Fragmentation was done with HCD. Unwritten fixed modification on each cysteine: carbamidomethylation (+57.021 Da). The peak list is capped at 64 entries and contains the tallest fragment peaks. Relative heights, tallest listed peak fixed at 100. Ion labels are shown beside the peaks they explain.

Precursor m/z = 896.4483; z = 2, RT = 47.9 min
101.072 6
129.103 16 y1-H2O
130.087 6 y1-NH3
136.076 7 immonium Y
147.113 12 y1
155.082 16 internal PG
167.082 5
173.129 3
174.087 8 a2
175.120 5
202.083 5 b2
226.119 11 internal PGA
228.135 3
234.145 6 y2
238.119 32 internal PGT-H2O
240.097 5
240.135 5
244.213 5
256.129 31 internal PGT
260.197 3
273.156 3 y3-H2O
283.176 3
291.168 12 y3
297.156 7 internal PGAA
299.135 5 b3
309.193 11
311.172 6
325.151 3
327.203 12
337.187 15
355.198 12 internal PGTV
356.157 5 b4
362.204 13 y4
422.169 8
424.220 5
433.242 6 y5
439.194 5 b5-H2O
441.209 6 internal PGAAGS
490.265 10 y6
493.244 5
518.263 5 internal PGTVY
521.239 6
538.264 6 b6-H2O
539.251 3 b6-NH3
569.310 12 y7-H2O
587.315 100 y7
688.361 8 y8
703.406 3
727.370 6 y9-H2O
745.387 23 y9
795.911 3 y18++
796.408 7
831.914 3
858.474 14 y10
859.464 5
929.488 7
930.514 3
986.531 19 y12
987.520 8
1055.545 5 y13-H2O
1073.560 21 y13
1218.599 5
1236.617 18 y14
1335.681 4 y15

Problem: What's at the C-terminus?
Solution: Lysine, i.e. K.

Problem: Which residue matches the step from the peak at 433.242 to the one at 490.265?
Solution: Delta = 57.023; match: glycine (G) (residue mass 57.021).

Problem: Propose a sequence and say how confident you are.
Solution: NSPGTVYSGALGTPGAAGSK
P(correct): 99%